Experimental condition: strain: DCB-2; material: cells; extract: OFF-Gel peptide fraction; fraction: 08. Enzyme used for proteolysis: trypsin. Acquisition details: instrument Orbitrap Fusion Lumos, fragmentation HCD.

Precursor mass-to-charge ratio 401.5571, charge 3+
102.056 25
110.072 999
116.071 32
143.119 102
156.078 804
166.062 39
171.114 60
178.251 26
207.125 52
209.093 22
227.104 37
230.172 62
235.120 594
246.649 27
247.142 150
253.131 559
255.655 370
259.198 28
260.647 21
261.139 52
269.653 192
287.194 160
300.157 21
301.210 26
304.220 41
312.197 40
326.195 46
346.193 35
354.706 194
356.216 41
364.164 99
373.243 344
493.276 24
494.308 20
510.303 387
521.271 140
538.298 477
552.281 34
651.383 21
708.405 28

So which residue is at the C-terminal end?
H (histidine).

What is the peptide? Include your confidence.
[TMT6plex]-GNHLGLEPH [secure]

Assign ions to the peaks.
102.06 immonium E | 110.07 immonium H | 143.12 internal LG-CO | 156.08 y1 | 171.11 internal LG | 209.09 internal EP-H2O | 227.10 internal EP | 230.17 intact tag | 235.12 y2-H2O | 253.13 y2 | 259.20 a1 | 260.65 b3-H2O^2 | 261.14 b3-NH3^2 | 269.65 b3^2 | 287.19 b1 | 300.16 internal GLE | 326.20 b4^2 | 346.19 b5-NH3^2 | 354.71 b5^2 | 364.16 y3-H2O | 373.24 a2 | 510.30 a3 | 521.27 b3-NH3 | 538.30 b3 | 552.28 y5 | 651.38 b4 | 708.41 b5

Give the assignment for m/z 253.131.
That's y2 at m/z 253.131, in other words the last 2 residues (PH), charge 1+.